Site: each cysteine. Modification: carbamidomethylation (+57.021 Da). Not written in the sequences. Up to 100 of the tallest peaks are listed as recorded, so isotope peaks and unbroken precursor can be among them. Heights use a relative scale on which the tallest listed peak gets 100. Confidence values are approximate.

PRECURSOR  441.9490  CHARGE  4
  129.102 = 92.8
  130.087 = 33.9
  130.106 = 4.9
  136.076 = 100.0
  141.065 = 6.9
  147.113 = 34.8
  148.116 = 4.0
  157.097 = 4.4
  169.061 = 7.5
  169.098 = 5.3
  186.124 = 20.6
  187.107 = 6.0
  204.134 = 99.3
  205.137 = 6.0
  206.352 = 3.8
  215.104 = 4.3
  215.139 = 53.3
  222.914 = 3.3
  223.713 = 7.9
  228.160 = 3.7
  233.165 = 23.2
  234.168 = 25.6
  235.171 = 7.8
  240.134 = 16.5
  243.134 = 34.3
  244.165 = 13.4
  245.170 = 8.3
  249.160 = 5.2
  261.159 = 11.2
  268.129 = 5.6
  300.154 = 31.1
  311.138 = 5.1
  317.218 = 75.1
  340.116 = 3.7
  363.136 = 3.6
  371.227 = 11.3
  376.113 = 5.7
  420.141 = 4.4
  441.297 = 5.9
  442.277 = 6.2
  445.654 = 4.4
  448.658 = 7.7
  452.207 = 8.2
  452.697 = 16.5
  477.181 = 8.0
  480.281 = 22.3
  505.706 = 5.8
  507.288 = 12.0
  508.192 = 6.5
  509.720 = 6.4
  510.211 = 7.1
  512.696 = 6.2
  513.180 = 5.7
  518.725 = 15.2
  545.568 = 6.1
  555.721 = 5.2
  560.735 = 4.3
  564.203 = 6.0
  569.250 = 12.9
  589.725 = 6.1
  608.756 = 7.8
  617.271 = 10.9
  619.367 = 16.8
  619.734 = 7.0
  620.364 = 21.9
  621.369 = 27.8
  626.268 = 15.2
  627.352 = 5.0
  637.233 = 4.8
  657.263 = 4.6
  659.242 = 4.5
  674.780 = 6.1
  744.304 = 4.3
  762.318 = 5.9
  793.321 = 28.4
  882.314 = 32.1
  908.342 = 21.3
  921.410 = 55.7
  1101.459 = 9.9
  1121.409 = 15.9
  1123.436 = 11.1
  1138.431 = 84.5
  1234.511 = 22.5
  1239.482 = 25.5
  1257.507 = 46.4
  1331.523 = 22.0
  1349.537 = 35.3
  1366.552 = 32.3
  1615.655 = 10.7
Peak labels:
- 129.102: y1-H2O
- 130.087: y1-NH3
- 130.106: y1-H2O isotope
- 136.076: imm(Y)
- 147.113: y1
- 148.116: y1 isotope
- 157.097: internal-GV
- 186.124: y2-H2O
- 187.107: y2-NH3
- 204.134: y2
- 205.137: y2 isotope
- 215.104: internal-VD
- 215.139: a2
- 243.134: b2
- 300.154: b3
- 311.138: internal-FY
- 317.218: y3
- 480.281: y4
- 509.720: y9-H2O^2+
- 510.211: y9-NH3^2+
- 518.725: y9^2+
- 560.735: y10-NH3^2+
- 569.250: y10^2+
- 617.271: y11-H2O^2+
- 626.268: y11^2+
- 627.352: y5
- 674.780: y12-H2O^2+
- 882.314: b8
- 1121.409: b11-NH3
- 1138.431: b11
- 1234.511: y11-NH3
- 1349.537: y12-NH3
- 1366.552: y12
Proposed peptide: IEGVDNTDAANFYLGK with a calcium ion in place of two protons (+37.947 Da) (unlocalised) (fairly high, 90%)
Precursor neutral mass: 1763.767 Da

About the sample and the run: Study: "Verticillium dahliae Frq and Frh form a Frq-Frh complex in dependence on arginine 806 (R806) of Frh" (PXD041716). Taxonomy: Verticillium dahliae JR2. Recorded for this sample: strain: JR2; material: mycelium; medium: simulated xylem medium; time: 2 days; extract: GFP pull-down eluate. The protease here was trypsin. Instrument of acquisition: Q Exactive HF. Peaks come from MaxQuant's processed lists, in which most multiply charged fragments are given as 1+.